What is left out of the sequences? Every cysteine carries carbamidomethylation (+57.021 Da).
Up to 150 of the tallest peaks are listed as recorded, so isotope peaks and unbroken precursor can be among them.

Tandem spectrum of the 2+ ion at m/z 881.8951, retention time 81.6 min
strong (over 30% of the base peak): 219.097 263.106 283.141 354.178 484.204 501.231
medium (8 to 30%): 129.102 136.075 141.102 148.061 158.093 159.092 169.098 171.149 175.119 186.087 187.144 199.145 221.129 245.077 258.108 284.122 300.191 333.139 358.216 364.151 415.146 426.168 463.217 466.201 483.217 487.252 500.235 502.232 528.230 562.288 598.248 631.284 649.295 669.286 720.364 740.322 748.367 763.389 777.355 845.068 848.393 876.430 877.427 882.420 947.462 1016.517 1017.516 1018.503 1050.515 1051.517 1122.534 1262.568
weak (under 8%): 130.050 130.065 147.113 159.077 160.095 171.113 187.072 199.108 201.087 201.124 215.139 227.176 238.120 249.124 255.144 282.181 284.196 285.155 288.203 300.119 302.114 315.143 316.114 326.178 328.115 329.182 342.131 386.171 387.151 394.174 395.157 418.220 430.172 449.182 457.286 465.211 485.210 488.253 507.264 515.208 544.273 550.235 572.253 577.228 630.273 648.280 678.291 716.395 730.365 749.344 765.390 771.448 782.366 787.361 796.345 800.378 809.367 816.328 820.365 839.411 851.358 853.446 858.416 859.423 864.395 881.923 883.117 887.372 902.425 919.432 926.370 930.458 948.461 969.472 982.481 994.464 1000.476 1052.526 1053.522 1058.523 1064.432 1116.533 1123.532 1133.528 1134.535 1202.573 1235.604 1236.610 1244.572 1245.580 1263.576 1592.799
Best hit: VVTFDWQAADEPANAE
Match confidence: 99%
Alternatives: n/a
Elemental formula: C78H111N19O28; Calculated monoisotopic mass: 1761.7846 Da; Intensity explained: 45%; From protein: Ribonuclease D (rnd, A0A3G8M4S0); Precursor neutral mass: 1761.776 Da; Residues the ladder does not order: F4-D5, P12-A13
Peaks accounted for:
mz,ion
148.061,y1+
219.097,y2+
333.139,y3+
501.231,y5+
630.273,y6+
887.372,y9+
199.145,b2+
300.191,b3+
562.288,b5+
748.367,b6+
876.430,b7+
947.462,b8+
1018.503,b9+
1133.528,b10+
1262.568,b11+
130.050,y1-H2O+
201.087,y2-H2O+
316.114,y3-NH3+
386.171,y4-H2O+
387.151,y4-NH3+
483.217,y5-H2O+
484.204,y5-NH3+
282.181,b3-H2O+
544.273,b5-H2O+
858.416,b7-H2O+
171.149,a2+
258.108,AAD internal
283.141,PAN internal
342.131,DEP internal
354.178,PANA internal
364.151,TFD internal
430.172,DWQ internal
449.182,FDW internal
463.217,VTFD internal
159.092,imm. W
160.095,imm. W iso1
485.210,y5-NH3+ iso1
502.232,y5+ iso1
859.423,b7-H2O+ iso1
877.427,b7+ iso1
948.461,b8+ iso1
1263.576,b11+ iso1

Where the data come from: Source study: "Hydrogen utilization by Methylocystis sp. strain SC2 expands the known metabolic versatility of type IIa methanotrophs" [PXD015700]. The sample was prepared from Methylocystis hydrogenophila. Experimental condition: strain: SC2; material: cells. Digestion protease: trypsin. Acquired on Q Exactive.